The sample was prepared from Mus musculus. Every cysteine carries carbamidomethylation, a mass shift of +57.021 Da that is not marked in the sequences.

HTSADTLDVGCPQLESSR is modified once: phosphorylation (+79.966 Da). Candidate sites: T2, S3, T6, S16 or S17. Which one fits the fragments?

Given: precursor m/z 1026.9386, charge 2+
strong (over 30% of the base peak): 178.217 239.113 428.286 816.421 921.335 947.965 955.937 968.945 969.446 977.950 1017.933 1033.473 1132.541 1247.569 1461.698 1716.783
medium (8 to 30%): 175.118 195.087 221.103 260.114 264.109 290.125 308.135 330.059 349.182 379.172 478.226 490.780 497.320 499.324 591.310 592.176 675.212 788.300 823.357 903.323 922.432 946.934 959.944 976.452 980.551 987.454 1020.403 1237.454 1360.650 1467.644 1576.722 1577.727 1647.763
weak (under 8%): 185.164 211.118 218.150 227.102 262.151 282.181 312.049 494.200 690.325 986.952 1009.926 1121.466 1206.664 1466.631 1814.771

Localization to S3 is in line with b2 at 239.113 and y16 at 1814.771; localization to T2 is not. b5 at 592.176, y13 at 1461.698 and y15 at 1647.763: consistent with S3, not with T6. The evidence from y7 at 816.421, y9 at 1033.473 and y10 at 1132.541 fits S3 and not S16. The location is S3: HTS(+79.97)ADTLDVGCPQLESSR.

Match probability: 98%
Assignments:
* 175.118 = y1
* 211.118 = a2
* 221.103 = b2-H2O
* 239.113 = b2
* 262.151 = y2
* 308.135 = b3-H3PO4
* 349.182 = y3
* 379.172 = b4-H3PO4
* 478.226 = y4
* 494.200 = b5-H3PO4
* 591.310 = y5
* 592.176 = b5
* 675.212 = b6-H2O
* 816.421 = y7
* 823.357 = b8-H3PO4
* 903.323 = b8-H2O
* 921.335 = b8
* 922.432 = b9-H3PO4
* 976.452 = y8
* 977.950 = p-H3PO4++
* 1017.933 = p-H2O++
* 1020.403 = b9
* 1033.473 = y9
* 1132.541 = y10
* 1237.454 = b11
* 1247.569 = y11
* 1360.650 = y12
* 1461.698 = y13
* 1576.722 = y14
* 1577.727 = y14 isotope
* 1647.763 = y15
* 1716.783 = y16-H3PO4
* 1814.771 = y16